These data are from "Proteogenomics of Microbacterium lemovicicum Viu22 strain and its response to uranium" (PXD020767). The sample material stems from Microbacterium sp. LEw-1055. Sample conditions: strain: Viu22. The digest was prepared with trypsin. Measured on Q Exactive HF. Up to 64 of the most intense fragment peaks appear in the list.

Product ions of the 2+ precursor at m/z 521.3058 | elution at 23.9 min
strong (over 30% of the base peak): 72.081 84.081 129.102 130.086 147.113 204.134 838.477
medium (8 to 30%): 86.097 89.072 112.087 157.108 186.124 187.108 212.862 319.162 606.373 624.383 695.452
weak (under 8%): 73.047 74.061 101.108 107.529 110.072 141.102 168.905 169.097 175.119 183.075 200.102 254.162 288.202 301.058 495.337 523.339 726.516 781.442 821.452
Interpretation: RPGIVTVDGK
ID confidence: almost certain
Other candidates: nothing close
Formula: C45H80N14O14 | Precursor mass error: -0.8 ppm | Bond coverage: 6 of 9 | Measured neutral mass: 1040.597 Da
What each peak is:
72.081 imm(V)
74.061 imm(T)
84.081 imm(K-NH3)
86.097 imm(L/I)
101.108 imm(K)
112.087 imm(R-NH3)
129.102 y1-H2O
130.086 y1-NH3
147.113 y1
186.124 y2-H2O
187.108 y2-NH3
204.134 y2
254.162 b2
319.162 y3
495.337 a5
523.339 b5
606.373 b6-H2O
624.383 b6
821.452 b8-NH3
838.477 b8